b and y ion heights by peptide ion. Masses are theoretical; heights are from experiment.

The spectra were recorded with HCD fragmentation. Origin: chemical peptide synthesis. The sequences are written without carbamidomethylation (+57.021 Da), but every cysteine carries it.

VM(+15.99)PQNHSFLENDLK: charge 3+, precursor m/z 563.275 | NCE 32
147.113 = 23% [y1]; 247.111 = 26% [b2]; 260.197 = 39% [y2]; 375.224 = 4% [y3]
489.267 = 11% [y4]; 551.780 = 4% [y9++]; 600.279 = 5% [b10++]; 608.801 = 5% [y10++]
618.309 = 11% [y5]; 672.831 = 4% [y11++]; 721.357 = 100% [y12++]; 731.393 = 11% [y6]
794.875 = 5% [y13++]; 878.462 = 12% [y7]; 957.425 = 2% [b8]; 965.494 = 18% [y8]
1102.553 = 7% [y9]; 1216.596 = 11% [y10]

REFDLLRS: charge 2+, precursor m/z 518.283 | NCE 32
106.050 = 5% [y1]; 465.761 = 41% [b7++]; 488.319 = 82% [y4]; 548.246 = 100% [b4]
603.346 = 11% [y5]; 661.330 = 41% [b5]; 750.414 = 15% [y6]; 774.414 = 28% [b6]
879.457 = 19% [y7]

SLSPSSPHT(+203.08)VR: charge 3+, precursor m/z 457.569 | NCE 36
175.119 = 22% [y1]; 201.123 = 100% [b2]; 274.187 = 4% [y2]; 288.155 = 6% [b3]
715.373 = 9% [y4]; 793.384 = 11% [b8]; 812.426 = 56% [y5]; 899.458 = 14% [y6]
986.490 = 35% [y7]

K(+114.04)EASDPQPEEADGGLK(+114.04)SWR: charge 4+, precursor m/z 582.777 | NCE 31
175.119 = 5% [y1]; 323.146 = 2% [b5++]; 345.688 = 3% [y4++]; 361.198 = 5% [y2]
371.672 = 7% [b6++]; 372.188 = 10% [b2]; 402.230 = 3% [y5++]; 430.741 = 4% [y6++]
435.701 = 2% [b7++]; 443.225 = 6% [b3]; 448.230 = 21% [y3]; 459.251 = 7% [y7++]
486.904 = 19% [y12+++]; 516.765 = 2% [y8++]; 530.257 = 5% [b4]; 552.283 = 3% [y9++]
616.805 = 4% [y10++]; 645.284 = 91% [b5]; 681.326 = 5% [y11++]; 690.368 = 16% [y4]
729.852 = 100% [y12++]; 742.337 = 10% [b6]; 803.452 = 3% [y5]; 860.474 = 6% [y6]
870.395 = 13% [b7]; 917.495 = 17% [y7]; 1032.522 = 13% [y8]; 1103.559 = 11% [y9]
1232.602 = 11% [y10]; 1361.644 = 4% [y11]

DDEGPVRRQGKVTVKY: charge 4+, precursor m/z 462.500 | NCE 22
182.081 = 9% [y1]; 231.061 = 24% [b2]; 305.184 = 4% [y5++]; 310.176 = 2% [y2]
360.104 = 3% [b3]; 409.245 = 1% [y3]; 446.569 = 3% [b12+++]; 477.625 = 4% [y12+++]
496.632 = 48% [y13+++]; 510.292 = 4% [y4]; 539.646 = 100% [y14+++]; 555.973 = 15% [b15+++]
577.988 = 23% [y15+++]; 619.815 = 6% [b11++]

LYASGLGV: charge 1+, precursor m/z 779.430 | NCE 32
118.086 = 2% [y1]; 175.108 = 30% [y2]; 277.155 = 100% [b2]; 288.192 = 18% [y3]
345.213 = 33% [y4]; 348.192 = 39% [b3]; 432.245 = 25% [y5]; 435.224 = 9% [b4]
492.245 = 58% [b5]; 503.282 = 24% [y6]; 605.329 = 17% [b6]; 662.351 = 7% [b7]
666.346 = 4% [y7]

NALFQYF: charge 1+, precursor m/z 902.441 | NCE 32
166.086 = 19% [y1]; 186.087 = 28% [b2]; 299.171 = 100% [b3]; 329.150 = 15% [y2]
446.240 = 13% [b4]; 457.208 = 6% [y3]

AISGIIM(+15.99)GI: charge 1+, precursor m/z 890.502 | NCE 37
132.102 = 2% [y1]; 185.128 = 35% [b2]; 189.123 = 5% [y2]; 272.160 = 38% [b3]
329.182 = 100% [b4]; 336.159 = 48% [y3]; 442.266 = 35% [b5]; 449.243 = 9% [y4]
555.350 = 5% [b6]

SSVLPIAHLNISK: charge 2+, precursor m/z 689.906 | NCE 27
147.113 = 2% [y1]; 175.071 = 3% [b2]; 234.145 = 6% [y2]; 274.140 = 52% [b3]
347.229 = 1% [y3]; 387.224 = 14% [b4]; 461.272 = 3% [y4]; 484.277 = 2% [b5]
496.798 = 53% [y9++]; 553.340 = 25% [y10++]; 574.356 = 3% [y5]; 602.874 = 5% [y11++]
646.390 = 3% [y12++]; 711.415 = 7% [y6]; 782.452 = 9% [y7]; 805.457 = 1% [b8]
895.536 = 5% [y8]; 918.541 = 1% [b9]; 992.589 = 100% [y9]; 1032.584 = 2% [b10]
1105.673 = 8% [y10]; 1145.668 = 4% [b11]; 1204.741 = 1% [y11]

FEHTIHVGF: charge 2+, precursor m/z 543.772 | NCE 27
166.086 = 13% [y1]; 223.108 = 22% [y2]; 277.118 = 15% [b2]; 322.176 = 15% [y3]
383.188 = 69% [b6++]; 405.716 = 100% [y7++]; 414.177 = 19% [b3]; 432.722 = 35% [b7++]
459.235 = 15% [y4]; 461.233 = 44% [b8++]; 470.238 = 24% [y8++]; 515.225 = 9% [b4]
572.319 = 8% [y5]; 628.309 = 10% [b5]; 673.367 = 23% [y6]; 765.368 = 39% [b6]
810.426 = 28% [y7]; 864.436 = 7% [b7]; 921.458 = 3% [b8]; 939.468 = 4% [y8]

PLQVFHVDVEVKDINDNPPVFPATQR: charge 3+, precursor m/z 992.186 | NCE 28
175.119 = 4% [y1]; 211.144 = 9% [b2]; 339.203 = 30% [b3]; 404.225 = 4% [y3]
438.271 = 15% [b4]; 458.256 = 4% [y8++]; 506.782 = 63% [y9++]; 572.315 = 41% [y5]
585.340 = 9% [b5]; 719.383 = 26% [y6]; 722.398 = 15% [b6]; 753.901 = 22% [b13++]
810.443 = 4% [b14++]; 818.452 = 7% [y7]; 821.467 = 15% [b7]; 856.442 = 4% [y15++]
915.505 = 61% [y8]; 924.978 = 17% [b16++]; 936.494 = 11% [b8]; 970.497 = 4% [y17++]
982.000 = 13% [b17++]; 1012.557 = 100% [y9]; 1030.526 = 9% [b18++]; 1035.562 = 9% [b9]
1077.545 = 7% [y19++]; 1079.052 = 4% [b19++]; 1126.600 = 26% [y10]; 1128.587 = 11% [b20++]
1164.605 = 17% [b10]; 1195.609 = 9% [y21++]; 1202.121 = 4% [b21++]; 1241.627 = 11% [y11]
1250.647 = 4% [b22++]; 1263.673 = 20% [b11]; 1269.143 = 7% [y22++]; 1355.670 = 15% [y12]
1468.754 = 7% [y13]; 1583.781 = 7% [y14]